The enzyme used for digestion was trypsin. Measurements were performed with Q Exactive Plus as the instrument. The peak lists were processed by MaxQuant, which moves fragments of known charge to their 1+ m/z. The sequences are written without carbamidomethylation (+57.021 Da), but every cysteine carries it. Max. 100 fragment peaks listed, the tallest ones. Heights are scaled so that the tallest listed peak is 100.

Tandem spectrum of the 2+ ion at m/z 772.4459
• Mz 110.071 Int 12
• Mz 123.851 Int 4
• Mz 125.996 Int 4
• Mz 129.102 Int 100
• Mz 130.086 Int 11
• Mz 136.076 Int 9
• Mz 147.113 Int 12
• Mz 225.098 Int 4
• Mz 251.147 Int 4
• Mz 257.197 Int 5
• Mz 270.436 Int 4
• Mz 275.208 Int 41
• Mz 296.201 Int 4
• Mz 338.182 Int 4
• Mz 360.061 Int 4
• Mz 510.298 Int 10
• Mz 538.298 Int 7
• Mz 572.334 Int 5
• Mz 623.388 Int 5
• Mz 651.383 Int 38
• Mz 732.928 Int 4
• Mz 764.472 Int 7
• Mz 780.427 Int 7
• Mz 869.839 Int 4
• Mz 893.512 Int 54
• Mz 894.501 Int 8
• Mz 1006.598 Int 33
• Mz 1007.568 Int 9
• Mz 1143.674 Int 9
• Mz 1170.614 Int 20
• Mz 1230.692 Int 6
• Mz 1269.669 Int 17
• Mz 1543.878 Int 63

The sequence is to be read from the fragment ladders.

Given a precursor m/z of 772.4459 and a charge of 2+, the neutral mass equals 1542.877 Da.

y series from the C-terminal end, starting value H2O + H+ (19.018):
y1 147.113: +128.095 = K
y2 275.208: +128.095 = K
y? 780.427: +505.219 = an unread stretch
y? 1006.598: +226.171 = perhaps L/I + L/I
y? 1143.674: +137.076 = H
y? 1230.692: +87.018 = S
From the last y ion to the intact peptide (MH+): 313.19 = an unread stretch

b ladder as read from the N-terminus, with a proton (1.007) as the base:
b? 538.298: +537.291 = an unread stretch
b? 651.383: +113.085 = L/I
b? 764.472: +113.089 = L/I
b? 893.512: +129.040 = E
b? 1007.568: +114.056 = perhaps N, or G + G
b? 1170.614: +163.046 = Y
b? 1269.669: +99.055 = V
Subtracting water and the last b ion from MH+: 256.20 = perhaps K + K

Result: [313.19]SHLLE[114.056]YVKK, incomplete where a mass is shown. L is written for L/I.

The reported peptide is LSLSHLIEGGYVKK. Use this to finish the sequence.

- LSL: calculated 313.200, observed 313.19
- GG: calculated 114.043, observed 114.056
Whole peptide: calculated 1542.877 Da, measured 1542.877.

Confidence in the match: 0.99
Fragment ions: H immonium = 110.071 | y(1)-H2O = 129.102 | y(1)-NH3 = 130.086 | Y immonium = 136.076 | y(1) = 147.113 | int. SH = 225.098 | y(2)-H2O = 257.197 | y(2) = 275.208 | b(3)-H2O = 296.201 | int. LSH = 338.182 | b(5) = 538.298 | y(10)++ = 572.334 | a(6) = 623.388 | b(6) = 651.383 | b(7) = 764.472 | y(7) = 780.427 | b(8) = 893.512 | y(9) = 1006.598 | b(10) = 1007.568 | y(10) = 1143.674 | b(11) = 1170.614 | y(11) = 1230.692 | b(12) = 1269.669